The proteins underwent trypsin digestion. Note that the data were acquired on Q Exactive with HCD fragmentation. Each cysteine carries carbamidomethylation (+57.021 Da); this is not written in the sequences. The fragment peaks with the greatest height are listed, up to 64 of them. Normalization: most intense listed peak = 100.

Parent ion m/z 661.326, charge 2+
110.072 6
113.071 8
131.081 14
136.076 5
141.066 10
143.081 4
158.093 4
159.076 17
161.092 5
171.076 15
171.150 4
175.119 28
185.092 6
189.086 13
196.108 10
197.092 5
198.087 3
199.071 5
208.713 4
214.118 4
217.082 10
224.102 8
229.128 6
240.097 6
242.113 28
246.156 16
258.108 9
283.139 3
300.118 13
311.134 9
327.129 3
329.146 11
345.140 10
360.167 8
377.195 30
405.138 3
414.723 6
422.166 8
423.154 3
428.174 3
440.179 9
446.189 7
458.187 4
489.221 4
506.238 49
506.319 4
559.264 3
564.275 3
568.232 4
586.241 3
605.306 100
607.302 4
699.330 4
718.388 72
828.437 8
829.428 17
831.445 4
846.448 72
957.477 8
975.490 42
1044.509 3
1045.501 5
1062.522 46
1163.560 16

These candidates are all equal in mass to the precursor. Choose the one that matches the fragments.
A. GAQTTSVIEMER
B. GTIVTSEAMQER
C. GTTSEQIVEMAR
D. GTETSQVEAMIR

C, i.e. GTTSEQIVEMAR. The matched b and y ions number 1 for A, 3 for B, 11 for C and 5 for D.

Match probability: 0.99
Explained peaks:
ion	m/z
a2	131.081
b2-H2O	141.066
y1-NH3	158.093
b2	159.076
internal-TS-CO	161.092
internal-TS-H2O	171.076
y1	175.119
internal-TS	189.086
internal-SE-H2O	199.071
internal-SE	217.082
y2-NH3	229.128
internal-EQ-H2O	240.097
b3-H2O	242.113
y2	246.156
internal-EQ	258.108
internal-SEQ-H2O	327.129
b4-H2O	329.146
internal-SEQ	345.140
y3-NH3	360.167
y3	377.195
y7-H2O++	414.723
internal-TSEQ	446.189
b5-H2O	458.187
y4	506.238
b6-H2O	586.241
y5	605.306
b7-H2O	699.330
y6	718.388
y7-H2O	828.437
y7-NH3	829.428
y7	846.448
y8-H2O	957.477
y8	975.490
y9-H2O	1044.509
y9-NH3	1045.501
y9	1062.522
y10	1163.560